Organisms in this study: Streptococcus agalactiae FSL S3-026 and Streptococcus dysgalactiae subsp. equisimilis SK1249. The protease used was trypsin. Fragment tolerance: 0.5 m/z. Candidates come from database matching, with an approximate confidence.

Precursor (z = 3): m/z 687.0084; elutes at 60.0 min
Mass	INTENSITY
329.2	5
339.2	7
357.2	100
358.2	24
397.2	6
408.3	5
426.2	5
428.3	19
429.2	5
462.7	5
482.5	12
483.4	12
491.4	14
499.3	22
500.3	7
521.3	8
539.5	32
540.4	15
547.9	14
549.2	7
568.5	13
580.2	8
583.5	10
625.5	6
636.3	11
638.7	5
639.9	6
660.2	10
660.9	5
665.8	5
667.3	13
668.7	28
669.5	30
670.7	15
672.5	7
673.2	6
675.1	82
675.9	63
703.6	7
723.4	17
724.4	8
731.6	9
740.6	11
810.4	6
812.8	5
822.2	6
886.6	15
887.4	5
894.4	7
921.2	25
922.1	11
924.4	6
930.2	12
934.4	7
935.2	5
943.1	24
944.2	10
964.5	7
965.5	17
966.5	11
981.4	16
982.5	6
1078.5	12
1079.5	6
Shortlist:
  VTDTYSNLAIGNSSSNFLR | confident
Molecular formula: C88H139N25O32 | Precursor neutral mass: 2058.003 Da | Order taken from the database: V1-T2, D3-Y5, N16-F17
Marked peaks: 462.7 (y8(2+)); 491.4 (y9(2+)); 547.9 (y10(2+)); 549.2 (y4); 568.5 (b11(2+)); 580.2 (b5); 583.5 (y11(2+)); 625.5 (b12(2+)); 636.3 (y5); 639.9 (y12(2+)); 667.3 (b6); 668.7 (b13(2+)); 723.4 (y6); 724.4 (y6+i); 740.6 (y14(2+)); 810.4 (y7); 886.6 (b17(2+)); 894.4 (b8); 924.4 (y8); 930.2 (y17(2+)); 943.1 (b18(2+)); 965.5 (b9); 966.5 (b9+i); 981.4 (y9); 982.5 (y9+i); 1078.5 (b10); 1079.5 (b10+i)